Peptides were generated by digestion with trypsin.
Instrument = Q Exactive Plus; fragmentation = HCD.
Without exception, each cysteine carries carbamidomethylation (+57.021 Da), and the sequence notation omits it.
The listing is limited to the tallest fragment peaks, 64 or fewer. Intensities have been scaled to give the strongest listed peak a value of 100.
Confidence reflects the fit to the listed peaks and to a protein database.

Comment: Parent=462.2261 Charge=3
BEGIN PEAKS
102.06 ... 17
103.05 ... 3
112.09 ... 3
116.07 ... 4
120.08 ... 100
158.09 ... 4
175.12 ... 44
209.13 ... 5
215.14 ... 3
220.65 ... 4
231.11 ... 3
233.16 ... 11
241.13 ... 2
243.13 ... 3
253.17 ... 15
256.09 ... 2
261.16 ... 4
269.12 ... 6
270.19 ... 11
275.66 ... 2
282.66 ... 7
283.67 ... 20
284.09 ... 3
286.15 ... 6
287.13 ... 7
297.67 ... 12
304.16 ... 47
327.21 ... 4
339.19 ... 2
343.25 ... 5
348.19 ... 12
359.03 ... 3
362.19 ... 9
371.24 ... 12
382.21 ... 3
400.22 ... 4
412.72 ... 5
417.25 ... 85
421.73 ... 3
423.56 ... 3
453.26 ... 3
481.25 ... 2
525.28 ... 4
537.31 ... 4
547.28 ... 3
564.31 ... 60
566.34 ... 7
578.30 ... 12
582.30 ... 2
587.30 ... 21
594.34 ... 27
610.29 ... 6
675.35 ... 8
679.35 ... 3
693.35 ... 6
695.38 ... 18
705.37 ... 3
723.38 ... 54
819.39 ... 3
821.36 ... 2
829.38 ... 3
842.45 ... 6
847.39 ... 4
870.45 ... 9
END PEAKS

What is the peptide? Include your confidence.
IRTPS(+79.97)GEFLER
Match confidence: 0.95

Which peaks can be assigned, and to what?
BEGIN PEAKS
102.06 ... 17 [Imm-E]
103.05 ... 3 [unknown]
112.09 ... 3 [Imm-R-NH3]
116.07 ... 4 [unknown]
120.08 ... 100 [Imm-F]
158.09 ... 4 [y1-NH3]
175.12 ... 44 [y1]
209.13 ... 5 [y3++]
215.14 ... 3 [internal-LE-CO]
220.65 ... 4 [unknown]
231.11 ... 3 [unknown]
233.16 ... 11 [internal-FL-CO]
241.13 ... 2 [unknown]
243.13 ... 3 [internal-LE]
253.17 ... 15 [b2-NH3]
256.09 ... 2 [unknown]
261.16 ... 4 [internal-FL]
269.12 ... 6 [unknown]
270.19 ... 11 [b2]
275.66 ... 2 [unknown]
282.66 ... 7 [y4++]
283.67 ... 20 [unknown]
284.09 ... 3 [unknown]
286.15 ... 6 [y2-H2O]
287.13 ... 7 [y2-NH3]
297.67 ... 12 [b6-H3PO4++]
304.16 ... 47 [y2]
327.21 ... 4 [unknown]
339.19 ... 2 [unknown]
343.25 ... 5 [a3]
348.19 ... 12 [unknown]
359.03 ... 3 [unknown]
362.19 ... 9 [b7-H3PO4++]
371.24 ... 12 [b3]
382.21 ... 3 [unknown]
400.22 ... 4 [y3-NH3]
412.72 ... 5 [unknown]
417.25 ... 85 [y3]
421.73 ... 3 [unknown]
423.56 ... 3 [unknown]
453.26 ... 3 [unknown]
481.25 ... 2 [unknown]
525.28 ... 4 [unknown]
537.31 ... 4 [b5-H3PO4]
547.28 ... 3 [y4-NH3]
564.31 ... 60 [y4]
566.34 ... 7 [unknown]
578.30 ... 12 [unknown]
582.30 ... 2 [unknown]
587.30 ... 21 [y10-H3PO4++]
594.34 ... 27 [b6-H3PO4]
610.29 ... 6 [unknown]
675.35 ... 8 [y5-H2O]
679.35 ... 3 [unknown]
693.35 ... 6 [y5]
695.38 ... 18 [unknown]
705.37 ... 3 [unknown]
723.38 ... 54 [b7-H3PO4]
819.39 ... 3 [y7-H3PO4]
821.36 ... 2 [b7]
829.38 ... 3 [unknown]
842.45 ... 6 [unknown]
847.39 ... 4 [unknown]
870.45 ... 9 [b8-H3PO4]
END PEAKS

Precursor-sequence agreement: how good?
Using the theoretical m/z of 462.2255, one obtains an error of +1.2 ppm.